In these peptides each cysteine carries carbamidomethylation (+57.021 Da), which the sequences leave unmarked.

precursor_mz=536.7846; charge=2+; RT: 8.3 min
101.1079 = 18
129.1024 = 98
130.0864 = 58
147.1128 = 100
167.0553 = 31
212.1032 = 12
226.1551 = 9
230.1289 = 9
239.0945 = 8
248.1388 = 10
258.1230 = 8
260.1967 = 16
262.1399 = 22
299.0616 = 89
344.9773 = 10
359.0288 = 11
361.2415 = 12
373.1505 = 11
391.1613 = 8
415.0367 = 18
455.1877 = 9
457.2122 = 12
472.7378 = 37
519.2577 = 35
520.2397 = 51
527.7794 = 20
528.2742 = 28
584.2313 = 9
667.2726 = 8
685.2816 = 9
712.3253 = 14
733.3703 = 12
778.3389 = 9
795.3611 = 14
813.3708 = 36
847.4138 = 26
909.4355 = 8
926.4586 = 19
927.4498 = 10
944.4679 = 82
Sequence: KPNNEETIK
Match probability: 0.99
Modified residues: none
Share of listed intensity explained: 65%
Bonds covered: 6 of 8
Measured neutral mass: 1071.555 Da
Matched peaks: 147.1128 y1, 260.1967 y2, 361.2415 y3, 733.3703 y6, 847.4138 y7, 944.4679 y8, 472.7378 y8++, 226.1551 b2, 712.3253 b6, 813.3708 b7, 926.4586 b8, 129.1024 y1-H2O, 130.0864 y1-NH3, 927.4498 y8-NH3, 795.3611 b7-H2O, 909.4355 b8-NH3, 101.1079 a1, 527.7794 parent-H2O++, 528.2742 parent-NH3++, 212.1032 internal PN, 455.1877 internal PNNE, 584.2313 internal PNNEE, 685.2816 internal PNNEET

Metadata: The digesting enzyme was trypsin. The mass spectrometer used was Q Exactive HF, with HCD as the fragmentation method.